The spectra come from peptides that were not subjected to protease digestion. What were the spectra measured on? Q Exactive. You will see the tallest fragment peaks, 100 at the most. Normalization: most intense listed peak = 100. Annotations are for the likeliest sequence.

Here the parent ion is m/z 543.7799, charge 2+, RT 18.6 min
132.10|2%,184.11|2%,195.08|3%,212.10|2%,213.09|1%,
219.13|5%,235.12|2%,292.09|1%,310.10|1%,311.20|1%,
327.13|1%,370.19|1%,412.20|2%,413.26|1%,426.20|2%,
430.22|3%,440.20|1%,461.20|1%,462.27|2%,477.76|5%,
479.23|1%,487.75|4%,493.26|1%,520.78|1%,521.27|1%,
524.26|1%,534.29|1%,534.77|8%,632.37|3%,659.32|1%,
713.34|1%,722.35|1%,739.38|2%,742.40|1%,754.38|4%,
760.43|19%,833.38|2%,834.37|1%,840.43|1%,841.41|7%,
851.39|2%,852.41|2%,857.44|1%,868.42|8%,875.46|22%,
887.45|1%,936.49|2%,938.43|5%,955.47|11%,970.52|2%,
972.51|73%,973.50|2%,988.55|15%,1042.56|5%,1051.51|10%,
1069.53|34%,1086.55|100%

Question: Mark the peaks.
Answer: 132.10 (y1+ +L); 219.13 (y2+ +S); 632.37 (y5+ +RKE); 760.43 (y6+ +Q); 875.46 (y7+ +D); 972.51 (y8+ +P); 212.10 (b2+ +NP); 327.13 (b3+ +D); 739.38 (b6+ +QRK); 370.19 (b6++); 868.42 (b7+ +E); 955.47 (b8+ +S); 857.44 (y7-H2O+); 477.76 (y8-H2O++); 195.08 (b2-NH3+); 310.10 (b3-NH3+); 722.35 (b6-NH3+); 851.39 (b7-NH3+); 426.20 (b7-NH3++); 938.43 (b8-NH3+); 184.11 (a2+); 840.43 (a7+); 534.77 (prec-H2O++); 1086.55 (prec+); 213.09 (internal PD); 413.26 (internal QRK); 754.38 (internal PDQRKE)

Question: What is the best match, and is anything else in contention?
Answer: NPDQRKESL, secure

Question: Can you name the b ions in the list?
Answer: b2, b3, b6, b7 and b8.